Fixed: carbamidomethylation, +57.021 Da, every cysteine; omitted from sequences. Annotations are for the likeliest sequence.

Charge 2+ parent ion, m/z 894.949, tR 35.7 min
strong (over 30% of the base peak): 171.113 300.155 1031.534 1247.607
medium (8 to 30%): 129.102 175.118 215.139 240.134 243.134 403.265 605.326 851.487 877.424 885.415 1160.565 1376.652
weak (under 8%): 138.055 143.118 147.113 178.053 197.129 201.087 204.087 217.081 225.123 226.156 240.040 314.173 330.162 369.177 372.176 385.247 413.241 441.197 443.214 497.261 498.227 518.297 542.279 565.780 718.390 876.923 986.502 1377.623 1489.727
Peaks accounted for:
147.113,y1
403.265,y3
518.297,y4
605.326,y5
1031.534,y9
1160.565,y10
1247.607,y11
1376.652,y12
1489.727,y13
171.113,b2
300.155,b3
413.241,b4
542.279,b5
129.102,y1-H2O
143.118,a2
385.247,a4
201.087,internal AE
215.139,internal EL-CO
217.081,internal ES
225.123,internal EL-H2O
243.134,internal EL
314.173,internal AEL
372.176,internal ELE
443.214,internal AELE
Proposed peptides:
#1 VAELESEPSELSDQKK | 99%
Modified residues: none
Molecular formula: C75H125N19O31
Monoisotopic mass: 1787.8789 Da
Share of listed intensity explained: 71%
Protein: Ankyrin (DPMN_032705, A0A9D4RI74)

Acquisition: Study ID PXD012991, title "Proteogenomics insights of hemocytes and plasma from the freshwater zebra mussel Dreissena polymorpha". Sample source (organism): Dreissena polymorpha. Protease for the digest: trypsin. Source instrument: Q Exactive.